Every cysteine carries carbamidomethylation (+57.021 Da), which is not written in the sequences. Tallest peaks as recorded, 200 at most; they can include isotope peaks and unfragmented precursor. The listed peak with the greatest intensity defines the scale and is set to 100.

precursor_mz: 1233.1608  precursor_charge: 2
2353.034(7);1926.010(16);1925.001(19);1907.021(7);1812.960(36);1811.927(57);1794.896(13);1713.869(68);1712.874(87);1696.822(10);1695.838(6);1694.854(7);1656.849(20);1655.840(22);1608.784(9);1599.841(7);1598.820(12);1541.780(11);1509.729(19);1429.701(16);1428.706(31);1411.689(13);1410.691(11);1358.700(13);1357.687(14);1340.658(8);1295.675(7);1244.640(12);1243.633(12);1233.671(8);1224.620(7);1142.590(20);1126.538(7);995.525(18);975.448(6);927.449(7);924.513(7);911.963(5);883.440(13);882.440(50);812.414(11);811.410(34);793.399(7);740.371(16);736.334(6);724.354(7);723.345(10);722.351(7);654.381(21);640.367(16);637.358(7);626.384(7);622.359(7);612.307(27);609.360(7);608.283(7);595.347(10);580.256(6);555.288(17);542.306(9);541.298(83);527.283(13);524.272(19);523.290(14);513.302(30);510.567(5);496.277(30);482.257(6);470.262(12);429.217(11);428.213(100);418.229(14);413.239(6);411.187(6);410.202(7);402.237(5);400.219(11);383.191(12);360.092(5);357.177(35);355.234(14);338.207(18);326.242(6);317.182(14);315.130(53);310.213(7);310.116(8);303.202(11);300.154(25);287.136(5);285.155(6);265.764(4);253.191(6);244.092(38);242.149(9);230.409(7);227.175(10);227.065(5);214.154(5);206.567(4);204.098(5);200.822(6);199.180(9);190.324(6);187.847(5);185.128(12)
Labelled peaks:
mz,ion
303.202,y3 +VGK
418.229,y4 +D
555.288,y5 +H
612.307,y6 +G
740.371,y7 +Q
811.410,y8 +A
882.440,y9 +A
995.525,y10 +I
1142.590,y11 +F
1243.633,y12 +T
1357.687,y13 +N
1428.706,y14 +A
1541.780,y15 +I
1598.820,y16 +G
1655.840,y17 +G
1712.874,y18 +G
1811.927,y19 +V
1925.001,y20 +I
185.128,b2 +IA
300.154,b3 +D
428.213,b4 +Q
541.298,b5 +L
654.381,b6 +I
924.513,b10
400.219,y4-H2O
722.351,y7-H2O
723.345,y7-NH3
793.399,y8-H2O
1340.658,y13-NH3
1410.691,y14-H2O
1411.689,y14-NH3
1694.854,y18-H2O
1794.896,y19-NH3
1907.021,y20-H2O
410.202,b4-H2O
411.187,b4-NH3
523.290,b5-H2O
524.272,b5-NH3
637.358,b6-NH3
513.302,a5
626.384,a6
199.180,LI-CO internal
214.154,QL-CO internal
227.175,LI internal
242.149,QL internal
244.092,DQ internal
285.155,GGGI internal
287.136,ANT internal
310.116,GHD internal
315.130,ADQ internal
326.242,LIV internal
355.234,QLI internal
357.177,DQL internal
470.262,DQLI internal
429.217,b4 isotope
542.306,b5 isotope
724.354,y7-NH3 isotope
812.414,y8 isotope
883.440,y9 isotope
1244.640,y12 isotope
1358.700,y13 isotope
1429.701,y14 isotope
1656.849,y17 isotope
1713.869,y18 isotope
1926.010,y20 isotope
Match: IADQLIVGGGIANTFIAAQGHDVGK
How sure: near certain, 99%
Next best: none
PTMs: none; Chemical formula: C109H177N31O34; Theoretical neutral mass: 2464.3074 Da; Mass error: -0.2 ppm; Explained intensity: 78%; Source protein: Phosphoglycerate kinase (pgk, Q8XD03); Residues: 207-231; Order not fixed by the main ion series: I1-A2, V23-K25

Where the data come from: Origin (species): Escherichia coli. The digesting enzyme was trypsin. Spectra were recorded on Q Exactive using HCD fragmentation.